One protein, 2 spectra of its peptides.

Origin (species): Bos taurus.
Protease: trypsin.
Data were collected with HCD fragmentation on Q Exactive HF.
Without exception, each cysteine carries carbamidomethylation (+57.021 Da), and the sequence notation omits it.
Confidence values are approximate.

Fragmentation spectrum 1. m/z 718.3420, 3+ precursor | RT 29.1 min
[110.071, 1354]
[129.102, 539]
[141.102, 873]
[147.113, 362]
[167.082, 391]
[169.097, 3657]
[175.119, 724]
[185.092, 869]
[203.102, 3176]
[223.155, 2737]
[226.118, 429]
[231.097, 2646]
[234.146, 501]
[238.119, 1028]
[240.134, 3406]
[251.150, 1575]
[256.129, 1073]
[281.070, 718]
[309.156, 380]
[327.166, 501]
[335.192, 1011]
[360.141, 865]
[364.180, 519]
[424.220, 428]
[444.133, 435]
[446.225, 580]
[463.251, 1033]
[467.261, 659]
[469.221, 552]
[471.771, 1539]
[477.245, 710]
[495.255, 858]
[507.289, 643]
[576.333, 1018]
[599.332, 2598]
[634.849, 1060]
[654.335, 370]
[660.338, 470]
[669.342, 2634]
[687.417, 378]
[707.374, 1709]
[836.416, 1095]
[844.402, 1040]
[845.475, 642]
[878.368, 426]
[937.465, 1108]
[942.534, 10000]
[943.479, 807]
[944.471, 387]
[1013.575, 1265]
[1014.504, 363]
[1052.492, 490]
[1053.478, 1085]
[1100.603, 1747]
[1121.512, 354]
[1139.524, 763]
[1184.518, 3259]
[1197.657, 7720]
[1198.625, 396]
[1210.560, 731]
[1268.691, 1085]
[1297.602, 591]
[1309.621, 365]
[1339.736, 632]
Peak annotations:
  147.113 y1+ +K
  234.146 y2+ +S
  335.192 y3+ +T
  463.251 y4+ +Q
  576.333 y5+ +I
  707.374 y6+ +M
  836.416 y7+ +E
  937.465 y8+ +T
  1052.492 y9+ +N[+0.9840]
  1139.524 y10+ +S
  1210.560 y11+ +A
  1309.621 y12+ +V
  231.097 b2+ +TE
  360.141 b3+ +E
  844.402 b7+
  943.479 b8+ +V
  1014.504 b9+ +A
  129.102 y1-H2O+
  446.225 y4-NH3+
  1121.512 y10-H2O+
  203.102 a2+
Match: TEELNKEVASN[+0.9840]TEMIQTSK (confidence 0.99)

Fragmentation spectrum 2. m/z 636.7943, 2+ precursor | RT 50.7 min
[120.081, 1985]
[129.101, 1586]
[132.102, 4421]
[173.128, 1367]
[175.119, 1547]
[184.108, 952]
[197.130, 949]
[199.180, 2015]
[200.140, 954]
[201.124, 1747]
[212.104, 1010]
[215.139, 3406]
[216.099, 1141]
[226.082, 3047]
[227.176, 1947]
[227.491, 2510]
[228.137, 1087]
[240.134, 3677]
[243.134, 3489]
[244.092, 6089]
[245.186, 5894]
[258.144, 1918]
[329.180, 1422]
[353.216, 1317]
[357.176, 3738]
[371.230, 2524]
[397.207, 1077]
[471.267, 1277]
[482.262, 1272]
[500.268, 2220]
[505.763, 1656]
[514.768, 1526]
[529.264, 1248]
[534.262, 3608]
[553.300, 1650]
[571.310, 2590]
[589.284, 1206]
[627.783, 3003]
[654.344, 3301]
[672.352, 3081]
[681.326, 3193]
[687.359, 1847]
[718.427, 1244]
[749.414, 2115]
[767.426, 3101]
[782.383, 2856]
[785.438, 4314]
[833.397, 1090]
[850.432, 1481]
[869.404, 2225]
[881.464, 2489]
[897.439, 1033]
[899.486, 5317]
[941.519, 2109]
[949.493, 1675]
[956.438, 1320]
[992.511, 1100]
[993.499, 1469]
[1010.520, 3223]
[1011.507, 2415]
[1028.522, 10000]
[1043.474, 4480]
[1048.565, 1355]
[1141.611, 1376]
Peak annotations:
  175.119 y1+ +R
  534.262 y6+
  681.326 y7+ +F
  782.383 y8+ +T
  869.404 y9+ +S
  956.438 y10+ +S
  1043.474 y11+ +S
  212.104 b2-H2O+
  627.783 parent-H2O++
  120.081 imm. F
Match: QTSSSTFGGGSTR (confidence 0.99)

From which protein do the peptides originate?
KRT15 protein (KRT15, Q17QL7).

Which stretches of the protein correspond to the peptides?
QTSSSTFGGGSTR (7-19), TEELNKEVASNTEMIQTSK (299-317).

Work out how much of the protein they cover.
They cover 7% of the protein, 32 of its 453 residues.